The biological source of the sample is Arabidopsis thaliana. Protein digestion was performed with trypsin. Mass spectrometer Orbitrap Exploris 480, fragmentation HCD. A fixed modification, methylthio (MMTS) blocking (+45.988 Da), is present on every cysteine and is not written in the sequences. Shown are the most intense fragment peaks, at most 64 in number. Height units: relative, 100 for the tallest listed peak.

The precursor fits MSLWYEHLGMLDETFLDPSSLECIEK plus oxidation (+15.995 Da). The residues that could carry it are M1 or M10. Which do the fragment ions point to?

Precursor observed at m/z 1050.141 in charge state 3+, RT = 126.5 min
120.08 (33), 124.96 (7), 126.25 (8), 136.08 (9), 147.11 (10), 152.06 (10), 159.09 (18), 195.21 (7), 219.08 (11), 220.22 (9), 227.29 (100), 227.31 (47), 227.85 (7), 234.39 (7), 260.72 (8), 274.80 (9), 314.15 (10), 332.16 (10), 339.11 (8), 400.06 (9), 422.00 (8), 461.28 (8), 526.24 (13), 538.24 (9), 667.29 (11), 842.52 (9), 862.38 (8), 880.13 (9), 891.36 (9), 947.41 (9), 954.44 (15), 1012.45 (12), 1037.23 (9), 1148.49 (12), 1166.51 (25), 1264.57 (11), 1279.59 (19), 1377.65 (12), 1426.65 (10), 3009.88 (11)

The modification sits at M10, so the peptide is MSLWYEHLGM(ox)LDETFLDPSSLECIEK. Modification at M10 explains b(2) at 219.08, b(3) at 332.16 and b(7) at 947.41; modification at M1 does not.

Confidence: high, 99%
Identified fragments: imm. F 120.08, imm. Y 136.08, y(1) 147.11, imm. W 159.09, b(2) 219.08, b(3)-18 314.15, b(3) 332.16, y(9)^2 526.24, y(4) 538.24, y(5) 667.29, b(7) 947.41, y(8) 954.44, y(10)-18 1148.49, y(10) 1166.51, b(10) 1264.57, y(11) 1279.59, b(11) 1377.65, y(12) 1426.65